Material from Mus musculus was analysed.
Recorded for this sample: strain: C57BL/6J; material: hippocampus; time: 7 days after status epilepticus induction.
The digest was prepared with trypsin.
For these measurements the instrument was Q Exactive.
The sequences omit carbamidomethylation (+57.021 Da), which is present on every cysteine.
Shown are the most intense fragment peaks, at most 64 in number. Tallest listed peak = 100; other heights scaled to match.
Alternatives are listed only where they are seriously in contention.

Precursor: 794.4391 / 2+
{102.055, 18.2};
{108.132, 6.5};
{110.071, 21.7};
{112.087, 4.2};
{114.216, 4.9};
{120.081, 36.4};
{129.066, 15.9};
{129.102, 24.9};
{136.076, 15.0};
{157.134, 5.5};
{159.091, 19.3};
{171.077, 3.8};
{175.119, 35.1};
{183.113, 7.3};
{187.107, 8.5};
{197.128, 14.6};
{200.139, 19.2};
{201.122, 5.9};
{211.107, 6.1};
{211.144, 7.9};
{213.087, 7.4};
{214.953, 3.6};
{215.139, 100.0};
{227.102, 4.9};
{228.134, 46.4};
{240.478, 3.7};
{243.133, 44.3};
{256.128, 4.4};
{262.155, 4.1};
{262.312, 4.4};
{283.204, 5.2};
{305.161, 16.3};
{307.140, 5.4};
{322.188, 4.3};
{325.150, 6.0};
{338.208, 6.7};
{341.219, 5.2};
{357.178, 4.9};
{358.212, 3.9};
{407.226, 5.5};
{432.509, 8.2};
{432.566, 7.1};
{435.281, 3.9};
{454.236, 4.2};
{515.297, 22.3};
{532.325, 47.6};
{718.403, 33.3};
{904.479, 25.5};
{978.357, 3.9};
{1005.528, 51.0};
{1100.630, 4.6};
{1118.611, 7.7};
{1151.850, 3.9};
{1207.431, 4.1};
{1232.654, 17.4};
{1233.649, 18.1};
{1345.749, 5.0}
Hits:
1. EILNLTWWPLFR 99%
Calculated monoisotopic mass: 1586.8609 Da
Precursor error: +1.7 ppm
Backbone bonds with an ion: 9 of 11
Order not fixed by the main ion series: E1-I2, P9-L10
Peak labels: 175.119 = y1, 322.188 = y2, 532.325 = y4, 718.403 = y5, 904.479 = y6, 1005.528 = y7, 1118.611 = y8, 1232.654 = y9, 1345.749 = y10, 243.133 = b2, 305.161 = y2-NH3, 515.297 = y4-NH3, 338.208 = b3-H2O, 102.055 = a1, 215.139 = a2, 200.139 = internal LN-CO, 211.144 = internal PL, 228.134 = internal LN, 341.219 = internal ILN, 358.212 = internal PLF, 112.087 = imm(R-NH3), 120.081 = imm(F), 159.091 = imm(W), 1233.649 = y9 iso1